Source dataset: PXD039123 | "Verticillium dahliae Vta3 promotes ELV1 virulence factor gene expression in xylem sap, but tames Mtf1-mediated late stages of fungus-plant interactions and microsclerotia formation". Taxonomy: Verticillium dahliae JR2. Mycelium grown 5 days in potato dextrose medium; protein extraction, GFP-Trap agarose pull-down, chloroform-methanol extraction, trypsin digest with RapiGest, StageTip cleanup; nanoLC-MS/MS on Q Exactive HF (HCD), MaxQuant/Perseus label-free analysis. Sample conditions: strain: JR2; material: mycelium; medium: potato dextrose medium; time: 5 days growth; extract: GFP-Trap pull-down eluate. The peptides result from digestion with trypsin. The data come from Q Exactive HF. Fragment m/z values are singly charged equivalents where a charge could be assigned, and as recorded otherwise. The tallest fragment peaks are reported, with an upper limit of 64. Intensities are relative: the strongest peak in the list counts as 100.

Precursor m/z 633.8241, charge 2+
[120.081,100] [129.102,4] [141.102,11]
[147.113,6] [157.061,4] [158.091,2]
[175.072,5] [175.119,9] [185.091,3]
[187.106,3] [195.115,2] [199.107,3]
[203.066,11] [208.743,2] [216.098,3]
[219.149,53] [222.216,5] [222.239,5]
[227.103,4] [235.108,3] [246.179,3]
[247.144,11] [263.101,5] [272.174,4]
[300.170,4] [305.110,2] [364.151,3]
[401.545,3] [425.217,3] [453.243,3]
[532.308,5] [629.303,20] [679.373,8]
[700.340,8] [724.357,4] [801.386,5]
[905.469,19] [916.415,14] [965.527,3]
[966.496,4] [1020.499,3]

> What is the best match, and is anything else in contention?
{"FVDPEFGTGAVK": "almost certain, 99%"}

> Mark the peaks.
120.081  imm F
219.149  a2
905.469  y9
247.144  b2
679.373  y7
147.113  y1
532.308  y6
227.103  int. PE
129.102  y1-H2O
199.107  int. PE-CO
216.098  int. GTG
453.243  y9 2+
246.179  y2
1020.499  y10